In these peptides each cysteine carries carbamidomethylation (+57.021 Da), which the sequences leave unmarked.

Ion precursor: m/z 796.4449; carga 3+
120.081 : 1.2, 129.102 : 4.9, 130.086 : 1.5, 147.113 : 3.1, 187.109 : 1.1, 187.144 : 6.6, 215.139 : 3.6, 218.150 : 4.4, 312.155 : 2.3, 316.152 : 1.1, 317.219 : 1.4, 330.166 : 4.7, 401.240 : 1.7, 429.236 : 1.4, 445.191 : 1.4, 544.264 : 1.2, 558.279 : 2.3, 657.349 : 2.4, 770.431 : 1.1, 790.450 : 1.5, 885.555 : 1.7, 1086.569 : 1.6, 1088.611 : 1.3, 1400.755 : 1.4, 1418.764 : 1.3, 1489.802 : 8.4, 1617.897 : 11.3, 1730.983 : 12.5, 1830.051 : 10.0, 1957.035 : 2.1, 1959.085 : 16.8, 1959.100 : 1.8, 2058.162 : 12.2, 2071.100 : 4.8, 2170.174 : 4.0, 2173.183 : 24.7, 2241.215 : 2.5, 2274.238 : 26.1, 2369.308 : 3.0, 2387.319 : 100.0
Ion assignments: 147.113 y1, 218.150 y2, 317.219 y3, 885.555 y8, 1418.764 y12, 1489.802 y13, 1617.897 y14, 1730.983 y15, 1830.051 y16, 1959.085 y17, 2058.162 y18, 2173.183 y19, 2274.238 y20, 215.139 b2, 330.166 b3, 429.236 b4, 558.279 b5, 657.349 b6, 770.431 b7, 2071.100 b18, 2170.174 b19, 2241.215 b20, 129.102 y1-H2O, 130.086 y1-NH3, 1400.755 y12-H2O, 312.155 b3-H2O, 187.144 a2, 401.240 a4, 2387.319 parent, 316.152 int(TDV), 445.191 int(TDVE), 120.081 immonium F
Candidates:
1) ITDVEVLKAQFEEERVALVAK (confidence 99%)
PTMs: none
Calculated monoisotopic mass: 2386.3108 Da
Error: +0.9 ppm
Intensity explained: 95%
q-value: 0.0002
From protein: Elongation factor Ts (tsf, P0A6P3)
Residues: 105-125

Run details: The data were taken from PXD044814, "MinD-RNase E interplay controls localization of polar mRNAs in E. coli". The sample material stems from Escherichia coli. Sample details: strain: chi1488 (minicell-producing); material: minicells (cell poles); extract: anti-GFP pull-down of MS2-GFP-bound RNA, on-bead tryptic digest. The digestion used trypsin. Instrument | Q Exactive Plus. Fragment peaks have been charge-reduced to 1+ wherever their charge could be determined.